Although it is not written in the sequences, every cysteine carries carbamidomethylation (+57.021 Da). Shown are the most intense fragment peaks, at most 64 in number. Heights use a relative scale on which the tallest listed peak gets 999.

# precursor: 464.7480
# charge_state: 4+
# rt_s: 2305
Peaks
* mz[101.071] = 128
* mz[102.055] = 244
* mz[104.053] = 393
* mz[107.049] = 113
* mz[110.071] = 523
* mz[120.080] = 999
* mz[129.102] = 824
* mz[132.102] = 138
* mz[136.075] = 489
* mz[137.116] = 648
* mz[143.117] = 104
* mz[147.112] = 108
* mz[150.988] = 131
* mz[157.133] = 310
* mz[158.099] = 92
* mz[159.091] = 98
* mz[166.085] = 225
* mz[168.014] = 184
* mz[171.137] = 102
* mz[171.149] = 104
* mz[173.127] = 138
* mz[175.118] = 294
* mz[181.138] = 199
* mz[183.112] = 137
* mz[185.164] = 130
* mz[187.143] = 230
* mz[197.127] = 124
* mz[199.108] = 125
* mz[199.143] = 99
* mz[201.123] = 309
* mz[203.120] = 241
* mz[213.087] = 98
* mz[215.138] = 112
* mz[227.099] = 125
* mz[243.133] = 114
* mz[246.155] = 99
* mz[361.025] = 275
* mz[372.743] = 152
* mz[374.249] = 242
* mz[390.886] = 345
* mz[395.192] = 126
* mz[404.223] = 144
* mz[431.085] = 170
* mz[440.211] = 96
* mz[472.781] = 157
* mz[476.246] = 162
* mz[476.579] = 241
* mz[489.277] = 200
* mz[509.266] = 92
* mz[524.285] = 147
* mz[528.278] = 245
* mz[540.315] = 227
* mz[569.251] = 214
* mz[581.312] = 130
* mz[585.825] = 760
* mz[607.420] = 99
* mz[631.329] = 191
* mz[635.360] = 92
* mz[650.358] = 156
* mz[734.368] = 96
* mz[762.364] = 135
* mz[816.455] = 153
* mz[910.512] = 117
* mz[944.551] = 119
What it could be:
- QDTIEVPEKDLVDKAR - 0.98
Modified residues: none
Formula: C79H134N22O29
Precursor mass error: -3.1 ppm
Share of listed intensity explained: 23%
Organism: Homo sapiens
Order not shown by the fragments: Q1-E5, P7-E8, D10-V12
Assigned peaks: a1 (101.071); immonium E (102.055); y1 (175.118); y2 (246.155); y3 (374.249); y10^3 (390.886); b4-H2O (440.211); y8^2 (472.781); y4 (489.277); b5-H2O (569.251); y10^2 (585.825); y11^2 (635.360); y7 (816.455); y8 (944.551)

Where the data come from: The biological source of the sample is Homo sapiens. Experimental condition: material: cell lysate; method: SILAC, Q Exactive; silac pair: MCF-10A vs MCF-7. The experiment used HCD for fragmentation.